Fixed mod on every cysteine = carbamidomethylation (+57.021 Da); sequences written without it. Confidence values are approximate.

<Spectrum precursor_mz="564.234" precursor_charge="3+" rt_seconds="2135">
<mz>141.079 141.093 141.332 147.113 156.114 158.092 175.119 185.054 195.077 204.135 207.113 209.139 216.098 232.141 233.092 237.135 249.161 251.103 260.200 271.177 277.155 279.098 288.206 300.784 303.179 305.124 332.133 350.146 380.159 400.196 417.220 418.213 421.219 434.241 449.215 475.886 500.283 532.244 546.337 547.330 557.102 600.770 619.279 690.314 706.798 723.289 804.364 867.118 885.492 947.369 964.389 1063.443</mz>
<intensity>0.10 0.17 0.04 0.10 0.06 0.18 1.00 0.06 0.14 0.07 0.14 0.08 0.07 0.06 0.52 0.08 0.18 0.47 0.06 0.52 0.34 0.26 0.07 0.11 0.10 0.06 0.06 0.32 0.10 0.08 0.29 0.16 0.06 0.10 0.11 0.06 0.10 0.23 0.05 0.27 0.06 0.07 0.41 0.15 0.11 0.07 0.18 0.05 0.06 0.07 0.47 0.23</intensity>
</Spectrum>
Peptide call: YDPDHVCNASDNAGR
Conf.: almost certain
Theoretical neutral mass: 1689.6801 Da
Intensity explained: 56%
Bonds covered: 12 of 14
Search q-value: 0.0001
Measured neutral mass: 1689.680 Da
Residues the ladder does not order: Y1-D2, P3-D4
Matched peaks: 175.12 -> y1 +R; 232.14 -> y2 +G; 303.18 -> y3 +A; 417.22 -> y4 +N; 532.24 -> y5 +D; 619.28 -> y6 +S; 690.31 -> y7 +A; 804.36 -> y8 +N; 964.39 -> y9 +C; 1063.44 -> y10 +V; 600.77 -> y11^2 +H; 706.80 -> y13^2 +PD; 279.10 -> b2 +YD; 158.09 -> y1-17; 400.20 -> y4-17; 947.37 -> y9-17; 251.10 -> a2; 209.14 -> HV-28 internal; 237.14 -> HV internal; 350.15 -> PDH internal; 449.22 -> PDHV internal; 723.29 -> PDHVCN internal

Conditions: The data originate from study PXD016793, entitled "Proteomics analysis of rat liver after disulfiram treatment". Derived from Rattus norvegicus. Sample conditions: strain: Sprague-Dawley; material: liver; treatment: disulfiram; dose: 100 mg/kg body weight; medium: standard diet; time: 12 weeks. Proteins were subjected to digestion with trypsin. For these measurements the instrument was Q Exactive and fragmentation was done by HCD.